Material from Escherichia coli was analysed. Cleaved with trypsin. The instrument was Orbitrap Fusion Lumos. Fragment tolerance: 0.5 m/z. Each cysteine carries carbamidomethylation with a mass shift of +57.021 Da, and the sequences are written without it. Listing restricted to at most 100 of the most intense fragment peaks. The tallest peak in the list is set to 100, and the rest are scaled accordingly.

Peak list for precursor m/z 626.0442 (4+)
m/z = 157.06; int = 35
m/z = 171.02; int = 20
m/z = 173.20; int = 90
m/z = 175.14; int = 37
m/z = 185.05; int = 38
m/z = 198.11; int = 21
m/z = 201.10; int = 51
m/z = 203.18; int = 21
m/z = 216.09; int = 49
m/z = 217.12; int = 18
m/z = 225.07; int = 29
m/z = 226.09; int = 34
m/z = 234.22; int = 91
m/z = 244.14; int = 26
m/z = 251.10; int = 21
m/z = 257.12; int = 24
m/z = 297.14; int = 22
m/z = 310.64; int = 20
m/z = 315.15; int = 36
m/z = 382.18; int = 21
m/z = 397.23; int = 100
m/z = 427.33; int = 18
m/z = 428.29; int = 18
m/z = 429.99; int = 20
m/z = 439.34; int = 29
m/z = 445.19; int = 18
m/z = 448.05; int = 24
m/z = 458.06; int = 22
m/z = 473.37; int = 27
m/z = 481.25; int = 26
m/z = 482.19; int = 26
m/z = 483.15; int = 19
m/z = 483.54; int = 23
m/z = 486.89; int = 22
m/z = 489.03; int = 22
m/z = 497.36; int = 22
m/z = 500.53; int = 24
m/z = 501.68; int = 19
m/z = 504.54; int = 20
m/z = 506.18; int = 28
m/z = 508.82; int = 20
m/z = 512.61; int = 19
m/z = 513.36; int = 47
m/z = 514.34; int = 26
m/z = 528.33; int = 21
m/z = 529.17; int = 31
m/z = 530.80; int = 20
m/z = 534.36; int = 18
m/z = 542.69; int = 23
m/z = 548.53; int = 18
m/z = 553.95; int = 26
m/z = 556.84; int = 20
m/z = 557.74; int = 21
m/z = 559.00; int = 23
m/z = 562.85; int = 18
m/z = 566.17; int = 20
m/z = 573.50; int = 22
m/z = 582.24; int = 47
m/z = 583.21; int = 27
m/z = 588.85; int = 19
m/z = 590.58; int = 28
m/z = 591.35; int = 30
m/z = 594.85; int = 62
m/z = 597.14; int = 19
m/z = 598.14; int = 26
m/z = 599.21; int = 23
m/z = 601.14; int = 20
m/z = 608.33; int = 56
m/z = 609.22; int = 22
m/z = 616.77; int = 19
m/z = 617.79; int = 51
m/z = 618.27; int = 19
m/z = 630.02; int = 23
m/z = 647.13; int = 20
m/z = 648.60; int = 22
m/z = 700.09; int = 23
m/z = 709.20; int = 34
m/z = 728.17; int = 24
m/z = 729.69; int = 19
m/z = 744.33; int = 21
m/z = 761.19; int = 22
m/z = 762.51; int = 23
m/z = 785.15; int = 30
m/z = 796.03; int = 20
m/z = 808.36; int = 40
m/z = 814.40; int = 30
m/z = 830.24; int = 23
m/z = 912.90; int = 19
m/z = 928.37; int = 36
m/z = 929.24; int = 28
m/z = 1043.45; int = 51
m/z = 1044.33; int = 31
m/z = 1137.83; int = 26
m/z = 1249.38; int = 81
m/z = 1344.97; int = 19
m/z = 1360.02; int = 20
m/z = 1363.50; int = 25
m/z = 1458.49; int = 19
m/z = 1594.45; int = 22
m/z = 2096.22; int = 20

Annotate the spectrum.
y2 +SK = 234.22; y3 +Y = 397.23; y7 = 814.40; y9 +ND = 1043.45; y11^2+ +DH = 648.60; y12 +Y = 1458.49; y14^2+ +SL = 830.24; b2 +VT = 201.10; b3 +N = 315.15; y5-17 = 582.24; y16-18^2+ = 928.37; b3-18 = 297.14; b11-18^2+ = 594.85; a2 = 173.20; y12^3+ or b13^3+ = 486.89; y9 M+1 = 1044.33

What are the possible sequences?
VTNKKGNTSLYDHNDNTSDYSK, confident, 99%

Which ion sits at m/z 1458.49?
Peak m/z 1458.49 -> y12: the last 12 residues (YDHNDNTSDYSK), charge 1+.

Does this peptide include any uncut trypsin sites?
The missed-cleavage count is 2, with no cut after K4 and K5.

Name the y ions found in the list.
y2, y3, y7, y9, y11, y12 and y14.